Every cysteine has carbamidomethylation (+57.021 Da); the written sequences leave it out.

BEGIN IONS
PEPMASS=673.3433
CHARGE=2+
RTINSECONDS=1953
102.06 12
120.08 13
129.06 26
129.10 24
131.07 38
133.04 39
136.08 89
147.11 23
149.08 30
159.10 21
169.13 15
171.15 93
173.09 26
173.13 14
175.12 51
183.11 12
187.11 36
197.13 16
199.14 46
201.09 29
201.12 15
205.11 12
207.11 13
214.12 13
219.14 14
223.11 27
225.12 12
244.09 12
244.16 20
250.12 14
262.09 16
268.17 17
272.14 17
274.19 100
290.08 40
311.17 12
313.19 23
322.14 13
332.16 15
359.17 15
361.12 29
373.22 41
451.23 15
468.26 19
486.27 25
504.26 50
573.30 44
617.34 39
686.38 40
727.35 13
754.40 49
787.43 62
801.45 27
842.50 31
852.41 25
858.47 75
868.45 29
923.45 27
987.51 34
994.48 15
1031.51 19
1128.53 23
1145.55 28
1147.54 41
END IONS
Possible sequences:
1. VVCEATLSPDVR	secure
Elemental formula: C56H96N16O20S | Matched intensity: 39% | Cleavages seen: 9 of 11 | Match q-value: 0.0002 | Protein match: Importin N-terminal domain-containing protein (LOC112284502, A9TD66) | Precursor neutral mass: 1344.672 Da | Stretches of unproven order: P9-D10
Marked peaks:
102.06 → imm. E
133.04 → imm. C(cam)
171.15 → a2
175.12 → y1
199.14 → b2
274.19 → y2
359.17 → b3
361.12 → int CEA
468.26 → y4-H2O
486.27 → y4
573.30 → y5
686.38 → y6
787.43 → y7
858.47 → y8
987.51 → y9
1147.54 → y10
Likely also present: VVNYNHIMPTR (2+), giving b3 313.19, y3 373.22, y4 504.26, y5 617.34, b6 727.35, y6 754.40, y7 868.45, y8 1031.51, y9 1145.55

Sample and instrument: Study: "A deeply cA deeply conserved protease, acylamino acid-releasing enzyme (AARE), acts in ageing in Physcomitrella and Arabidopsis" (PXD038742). Recorded for this sample: organism: Physcomitrella patens. The digesting enzyme was trypsin. Acquired on Q Exactive.